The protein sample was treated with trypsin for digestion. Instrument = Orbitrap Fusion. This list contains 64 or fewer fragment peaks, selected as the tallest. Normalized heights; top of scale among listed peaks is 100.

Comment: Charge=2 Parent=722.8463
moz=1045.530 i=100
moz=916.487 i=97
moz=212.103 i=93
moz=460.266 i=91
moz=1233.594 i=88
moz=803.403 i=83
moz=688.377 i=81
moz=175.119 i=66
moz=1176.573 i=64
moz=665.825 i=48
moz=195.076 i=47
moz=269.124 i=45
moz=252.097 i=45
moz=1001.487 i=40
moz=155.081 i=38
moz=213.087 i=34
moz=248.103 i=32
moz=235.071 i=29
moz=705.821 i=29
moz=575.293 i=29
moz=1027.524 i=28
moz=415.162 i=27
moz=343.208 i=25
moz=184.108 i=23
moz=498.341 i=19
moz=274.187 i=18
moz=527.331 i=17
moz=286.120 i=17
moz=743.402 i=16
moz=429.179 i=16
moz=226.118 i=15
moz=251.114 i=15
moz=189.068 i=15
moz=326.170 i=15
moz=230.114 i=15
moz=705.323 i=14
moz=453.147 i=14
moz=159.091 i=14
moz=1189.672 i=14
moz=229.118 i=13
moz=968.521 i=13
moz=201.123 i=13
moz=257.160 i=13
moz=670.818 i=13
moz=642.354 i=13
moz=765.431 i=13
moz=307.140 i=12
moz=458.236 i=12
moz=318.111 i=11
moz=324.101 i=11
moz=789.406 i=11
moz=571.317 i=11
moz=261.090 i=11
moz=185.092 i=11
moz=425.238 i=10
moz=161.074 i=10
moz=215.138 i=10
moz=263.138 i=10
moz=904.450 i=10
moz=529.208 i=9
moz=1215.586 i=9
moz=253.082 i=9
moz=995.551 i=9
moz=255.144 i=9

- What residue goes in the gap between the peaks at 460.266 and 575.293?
  Subtraction gives 115.027, which matches the residue mass of aspartate (D) (115.027).

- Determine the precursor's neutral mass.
  The value is 1443.678 Da, the product of (m/z − 1.00728) and 2.

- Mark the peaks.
  175.119: y1; 274.187: y2; 460.266: y3; 575.293: y4; 688.377: y5; 803.403: y6; 916.487: y7; 1045.530: y8; 1176.573: y9; 1233.594: y10; 665.825: y11++; 212.103: b2; 269.124: b3; 529.208: b5; 257.160: y2-NH3; 1027.524: y8-H2O; 1215.586: y10-H2O; 195.076: b2-NH3; 251.114: b3-H2O; 252.097: b3-NH3; 184.108: a2; 155.081: int PG; 161.074: int GM-CO; 189.068: int GM; 201.123: int LD-CO; 229.118: int LD; 261.090: int ME; 286.120: int PGM; 318.111: int GME; 415.162: int PGME; 159.091: Imm-W

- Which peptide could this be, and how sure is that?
  * NPGMELDLDWVR (99%)
Looks chimeric with: FASNLVDFGMDPQTAIDAPR (3+), giving 343.208: y3; 458.236: y4; 571.317: y5; 642.354: y6; 743.402: y7; 968.521: y9